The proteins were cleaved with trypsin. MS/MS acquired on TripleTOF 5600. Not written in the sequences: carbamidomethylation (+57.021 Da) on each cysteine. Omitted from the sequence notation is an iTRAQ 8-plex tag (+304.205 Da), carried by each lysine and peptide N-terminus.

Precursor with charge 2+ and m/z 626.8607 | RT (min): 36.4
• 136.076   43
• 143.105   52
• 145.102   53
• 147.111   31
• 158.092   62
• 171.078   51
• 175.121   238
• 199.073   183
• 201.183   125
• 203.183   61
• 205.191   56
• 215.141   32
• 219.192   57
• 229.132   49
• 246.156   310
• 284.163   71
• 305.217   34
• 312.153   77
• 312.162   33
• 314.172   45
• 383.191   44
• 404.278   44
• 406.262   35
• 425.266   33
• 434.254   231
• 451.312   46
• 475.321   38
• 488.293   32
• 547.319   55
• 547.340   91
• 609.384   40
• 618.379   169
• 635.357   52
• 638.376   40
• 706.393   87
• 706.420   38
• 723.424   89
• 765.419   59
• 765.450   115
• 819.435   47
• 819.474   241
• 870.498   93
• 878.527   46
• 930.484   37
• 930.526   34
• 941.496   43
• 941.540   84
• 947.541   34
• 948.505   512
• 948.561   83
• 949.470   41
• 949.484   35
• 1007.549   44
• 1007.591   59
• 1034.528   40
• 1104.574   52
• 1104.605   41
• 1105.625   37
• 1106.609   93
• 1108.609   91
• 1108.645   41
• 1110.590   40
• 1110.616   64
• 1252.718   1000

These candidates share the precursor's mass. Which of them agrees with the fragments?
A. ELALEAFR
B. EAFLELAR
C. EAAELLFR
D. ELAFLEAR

Pick D, ELAFLEAR.

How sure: 99%
Fragment assignments: y1 = 175.121, y2 = 246.156, y5 = 635.357, y6 = 706.393, y7 = 819.474, b1 = 434.254, b2 = 547.340, b3 = 618.379, b4 = 765.450, b5 = 878.527, b6 = 1007.591, y1-NH3 = 158.092, y2-NH3 = 229.132, a1 = 406.262, prec = 1252.718, int. LEA = 314.172